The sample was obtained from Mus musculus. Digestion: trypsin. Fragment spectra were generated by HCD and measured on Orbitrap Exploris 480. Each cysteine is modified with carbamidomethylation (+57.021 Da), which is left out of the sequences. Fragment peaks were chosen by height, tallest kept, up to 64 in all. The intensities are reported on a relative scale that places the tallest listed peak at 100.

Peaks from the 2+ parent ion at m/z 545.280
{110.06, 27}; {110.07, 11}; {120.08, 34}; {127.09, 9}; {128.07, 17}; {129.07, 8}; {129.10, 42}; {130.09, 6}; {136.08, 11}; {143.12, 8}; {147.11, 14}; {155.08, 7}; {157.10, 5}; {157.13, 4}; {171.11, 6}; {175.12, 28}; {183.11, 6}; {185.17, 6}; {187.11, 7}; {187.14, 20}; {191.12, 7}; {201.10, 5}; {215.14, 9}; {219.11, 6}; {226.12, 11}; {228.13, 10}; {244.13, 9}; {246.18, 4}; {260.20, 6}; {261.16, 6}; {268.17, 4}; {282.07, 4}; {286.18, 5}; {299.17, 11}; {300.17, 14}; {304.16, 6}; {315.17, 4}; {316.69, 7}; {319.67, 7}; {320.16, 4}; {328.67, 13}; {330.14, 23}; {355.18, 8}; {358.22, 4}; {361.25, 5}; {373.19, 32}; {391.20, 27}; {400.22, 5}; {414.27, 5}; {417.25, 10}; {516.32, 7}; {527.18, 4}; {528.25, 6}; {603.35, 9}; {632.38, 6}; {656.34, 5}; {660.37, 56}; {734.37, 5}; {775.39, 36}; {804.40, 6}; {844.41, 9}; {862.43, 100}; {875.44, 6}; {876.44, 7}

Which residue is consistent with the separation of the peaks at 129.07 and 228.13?
The peaks are 99.06 apart, matching valine (V) with residue mass 99.07.

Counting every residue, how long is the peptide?
It contains 11 residues.

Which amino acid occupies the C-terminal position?
Arginine, i.e. R.

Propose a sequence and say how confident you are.
AGVSDGSVLER - 99%

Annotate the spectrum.
862.43 y8, 660.37 y6, 775.39 y7, 175.12 y1, 226.12 GVS-H2O internal, 228.13 b3, 417.25 y3, 844.41 y8-H2O, 244.13 GVS internal, 603.35 y5, 129.07 b2, 516.32 y4, 304.16 y2, 400.22 y3-NH3, 315.17 b4

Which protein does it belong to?
Mediator of DNA damage checkpoint protein 1 (Mdc1, Q5PSV9), residues 280 to 290.